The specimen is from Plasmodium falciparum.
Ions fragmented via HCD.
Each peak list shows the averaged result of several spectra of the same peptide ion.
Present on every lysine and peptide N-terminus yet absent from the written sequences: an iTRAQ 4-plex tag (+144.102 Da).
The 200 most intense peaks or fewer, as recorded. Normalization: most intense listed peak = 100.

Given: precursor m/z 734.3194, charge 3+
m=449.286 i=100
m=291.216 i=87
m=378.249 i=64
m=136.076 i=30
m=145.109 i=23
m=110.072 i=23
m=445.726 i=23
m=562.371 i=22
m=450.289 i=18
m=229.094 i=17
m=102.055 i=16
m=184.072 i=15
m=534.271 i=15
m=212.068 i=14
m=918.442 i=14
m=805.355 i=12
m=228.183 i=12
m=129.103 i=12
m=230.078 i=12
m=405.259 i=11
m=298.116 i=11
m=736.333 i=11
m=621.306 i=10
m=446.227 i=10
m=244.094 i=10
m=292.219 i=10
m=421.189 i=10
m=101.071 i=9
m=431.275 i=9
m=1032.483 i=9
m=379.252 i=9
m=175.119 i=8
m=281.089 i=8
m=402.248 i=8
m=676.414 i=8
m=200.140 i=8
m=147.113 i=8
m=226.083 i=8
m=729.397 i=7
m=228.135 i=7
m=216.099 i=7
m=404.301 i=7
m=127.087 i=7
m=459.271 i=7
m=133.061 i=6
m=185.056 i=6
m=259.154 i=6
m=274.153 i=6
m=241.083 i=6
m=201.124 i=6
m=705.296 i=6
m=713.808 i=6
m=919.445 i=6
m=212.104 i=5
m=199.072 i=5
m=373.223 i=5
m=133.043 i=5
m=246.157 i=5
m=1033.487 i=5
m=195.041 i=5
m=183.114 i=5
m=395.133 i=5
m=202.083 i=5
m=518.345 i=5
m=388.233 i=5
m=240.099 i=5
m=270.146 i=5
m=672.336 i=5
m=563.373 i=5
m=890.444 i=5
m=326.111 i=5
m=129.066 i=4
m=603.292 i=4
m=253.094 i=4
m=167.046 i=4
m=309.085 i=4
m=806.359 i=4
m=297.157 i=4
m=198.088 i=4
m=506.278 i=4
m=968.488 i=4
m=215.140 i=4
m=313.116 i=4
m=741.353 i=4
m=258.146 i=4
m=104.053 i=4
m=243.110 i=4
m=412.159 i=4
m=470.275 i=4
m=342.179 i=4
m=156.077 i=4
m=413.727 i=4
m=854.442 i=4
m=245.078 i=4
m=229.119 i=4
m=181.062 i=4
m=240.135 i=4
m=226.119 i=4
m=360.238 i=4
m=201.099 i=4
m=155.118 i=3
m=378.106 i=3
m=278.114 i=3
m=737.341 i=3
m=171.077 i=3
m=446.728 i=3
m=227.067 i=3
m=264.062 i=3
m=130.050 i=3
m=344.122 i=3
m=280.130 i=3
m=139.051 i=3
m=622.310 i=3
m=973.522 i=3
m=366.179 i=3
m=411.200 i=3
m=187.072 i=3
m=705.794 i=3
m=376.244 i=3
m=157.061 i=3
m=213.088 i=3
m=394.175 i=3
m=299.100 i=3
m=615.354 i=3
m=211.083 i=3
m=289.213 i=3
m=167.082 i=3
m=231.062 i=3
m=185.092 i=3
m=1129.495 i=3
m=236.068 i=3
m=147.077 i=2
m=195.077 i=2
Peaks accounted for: 291.216 [y1], 378.249 [y2], 449.286 [y3], 562.371 [y4], 676.414 [y5], 274.153 [b1], 421.189 [b2], 534.271 [b3], 621.306 [b4], 736.333 [b5], 360.238 [y2-H2O], 431.275 [y3-H2O], 973.522 [y8-H3PO4], 470.275 [b3-CH4SO], 603.292 [b4-H2O], 672.336 [b5-CH4SO], 805.355 [b6-H3PO4], 918.442 [b7-H3PO4], 1032.483 [b8-H3PO4], 246.157 [a1], 506.278 [a3], 183.114 [internal LS-H2O], 200.140 [internal LN-CO], 201.099 [internal NN-CO], 201.124 [internal LS], 228.135 [internal LN], 229.094 [internal NN], 253.094 [internal S(ph)L-CO], 281.089 [internal S(ph)L], 342.179 [internal LNN], 395.133 [internal S(ph)LN], 102.055 [E immonium], 104.053 [M immonium], 145.109 [intact tag], 292.219 [y1 M+1], 379.252 [y2 M+1], 450.289 [y3 M+1], 563.373 [y4 M+1], 622.310 [b4 M+1], 737.341 [b5 M+1], 806.359 [b6-H3PO4 M+1], 919.445 [b7-H3PO4 M+1], 1033.487 [b8-H3PO4 M+1]
Suggested sequence: EM(ox)LSDS(ph)LNNS(ph)NNIASK (near certain, 99%)
Modified residues: oxidation on M2, phosphorylation on S6 and phosphorylation on S10
Monoisotopic mass: 2199.9364 Da
Cleavages seen: 10 of 15